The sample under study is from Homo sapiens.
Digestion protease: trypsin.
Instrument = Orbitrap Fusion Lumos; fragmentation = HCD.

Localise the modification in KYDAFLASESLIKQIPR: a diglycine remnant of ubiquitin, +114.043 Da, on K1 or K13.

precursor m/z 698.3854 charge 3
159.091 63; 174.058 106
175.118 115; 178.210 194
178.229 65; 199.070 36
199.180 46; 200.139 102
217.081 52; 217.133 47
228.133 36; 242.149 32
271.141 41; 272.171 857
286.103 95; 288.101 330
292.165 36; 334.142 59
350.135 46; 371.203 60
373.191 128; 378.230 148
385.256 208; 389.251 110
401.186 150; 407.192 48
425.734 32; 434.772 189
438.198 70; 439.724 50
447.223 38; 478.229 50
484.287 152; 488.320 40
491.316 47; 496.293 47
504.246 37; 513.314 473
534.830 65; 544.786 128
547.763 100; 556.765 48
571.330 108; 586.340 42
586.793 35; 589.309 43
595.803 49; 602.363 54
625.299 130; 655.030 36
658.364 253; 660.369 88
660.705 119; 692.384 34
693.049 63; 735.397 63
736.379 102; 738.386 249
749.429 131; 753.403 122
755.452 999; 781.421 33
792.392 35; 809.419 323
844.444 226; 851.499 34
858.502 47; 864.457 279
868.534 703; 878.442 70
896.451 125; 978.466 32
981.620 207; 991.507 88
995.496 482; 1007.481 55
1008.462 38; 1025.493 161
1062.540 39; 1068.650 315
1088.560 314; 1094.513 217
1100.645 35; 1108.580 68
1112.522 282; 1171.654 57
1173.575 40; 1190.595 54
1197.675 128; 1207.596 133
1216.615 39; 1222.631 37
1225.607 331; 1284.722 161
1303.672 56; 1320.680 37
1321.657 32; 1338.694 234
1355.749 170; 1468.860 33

For y(5) at 755.452, y(6) at 868.534 and b(11) at 1225.607, K13 gives a match and placement on K1 gives none. It is on K13, making the peptide KYDAFLASESLIK(+114.04)QIPR.

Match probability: 0.99
Interpreted peaks: y(1) (175.12), int SE-18 (199.07), int SE (217.08), int QI (242.15), y(2) (272.17), b(2) (292.17), int DAF (334.14), int YDA (350.14), int K(+114.04)Q (371.20), y(5)^2 (378.23), y(3) (385.26), b(3) (407.19), y(6)^2 (434.77), b(8)-18^2 (439.72), int DAFL (447.22), b(4) (478.23), int IK(+114.04)Q (484.29), y(7)^2 (491.32), y(4)-17 (496.29), b(9)-18^2 (504.25), y(4) (513.31), y(8)^2 (534.83), b(10)-18^2 (547.76), b(10)^2 (556.77), b(5) (625.30), p-18^3 (692.38), b(6) (738.39), y(5) (755.45), a(7) (781.42), b(7)-17 (792.39), b(7) (809.42), y(6) (868.53), b(8)-18 (878.44), b(8) (896.45), y(7) (981.62), b(9)-18 (1007.48), b(9)-17 (1008.46), b(9) (1025.49), y(8) (1068.65), b(10)-18 (1094.51), b(10) (1112.52), b(11)-18 (1207.60), b(11) (1225.61), y(10) (1284.72), b(12)-18 (1320.68), b(12)-17 (1321.66), b(12) (1338.69), y(12) (1468.86)